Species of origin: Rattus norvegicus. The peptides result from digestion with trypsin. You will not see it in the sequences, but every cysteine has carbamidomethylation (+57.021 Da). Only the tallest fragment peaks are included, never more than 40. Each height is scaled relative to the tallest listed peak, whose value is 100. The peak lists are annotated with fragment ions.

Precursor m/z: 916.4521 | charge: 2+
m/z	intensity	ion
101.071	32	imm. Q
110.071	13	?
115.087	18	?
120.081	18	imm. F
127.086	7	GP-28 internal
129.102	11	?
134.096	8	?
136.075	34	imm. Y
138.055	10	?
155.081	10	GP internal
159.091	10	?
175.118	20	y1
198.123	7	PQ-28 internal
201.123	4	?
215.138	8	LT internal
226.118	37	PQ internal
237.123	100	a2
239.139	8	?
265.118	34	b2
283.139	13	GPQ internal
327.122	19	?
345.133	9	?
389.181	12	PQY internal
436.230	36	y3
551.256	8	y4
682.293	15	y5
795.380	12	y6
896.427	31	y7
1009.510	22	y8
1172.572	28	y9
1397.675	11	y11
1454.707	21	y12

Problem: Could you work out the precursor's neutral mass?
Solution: It is 1830.890 Da, since (m/z − 1.00728) × 2 gives that value.

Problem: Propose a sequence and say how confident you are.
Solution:
1) TYLGPQYLTLMDNFR (confidence 99%)

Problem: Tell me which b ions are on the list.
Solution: b2.

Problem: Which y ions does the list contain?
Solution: y1, y3, y4, y5, y6, y7, y8, y9, y11 and y12.

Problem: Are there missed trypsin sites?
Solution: None present.

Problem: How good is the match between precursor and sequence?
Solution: Against the calculated m/z of 916.4560, the error is -4.3 ppm.